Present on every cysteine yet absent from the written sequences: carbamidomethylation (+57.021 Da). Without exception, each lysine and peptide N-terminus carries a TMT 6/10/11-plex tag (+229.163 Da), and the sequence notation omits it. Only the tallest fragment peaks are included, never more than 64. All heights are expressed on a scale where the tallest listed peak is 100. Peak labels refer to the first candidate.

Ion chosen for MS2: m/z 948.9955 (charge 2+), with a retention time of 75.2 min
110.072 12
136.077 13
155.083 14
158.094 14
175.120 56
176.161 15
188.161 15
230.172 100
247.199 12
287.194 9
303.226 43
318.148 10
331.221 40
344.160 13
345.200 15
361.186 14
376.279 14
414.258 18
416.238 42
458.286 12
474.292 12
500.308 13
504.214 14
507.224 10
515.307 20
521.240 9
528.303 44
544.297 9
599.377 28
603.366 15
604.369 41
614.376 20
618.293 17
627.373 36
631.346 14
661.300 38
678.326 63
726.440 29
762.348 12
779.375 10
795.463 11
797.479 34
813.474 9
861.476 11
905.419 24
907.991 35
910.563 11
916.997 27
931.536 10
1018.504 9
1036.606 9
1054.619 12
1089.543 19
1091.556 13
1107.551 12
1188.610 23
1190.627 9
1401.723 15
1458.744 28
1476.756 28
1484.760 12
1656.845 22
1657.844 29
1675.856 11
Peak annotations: -
Proposed sequence: no confident match
Observed mass: 1895.976 Da

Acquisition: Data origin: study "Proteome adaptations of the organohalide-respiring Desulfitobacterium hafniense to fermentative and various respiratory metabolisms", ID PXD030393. Taxon: Desulfitobacterium hafniense DCB-2. Conditions of this sample: strain: DCB-2; material: cells; extract: OFF-Gel peptide fraction; fraction: 07. The proteins were cleaved with trypsin. Acquisition: HCD on Orbitrap Fusion Lumos.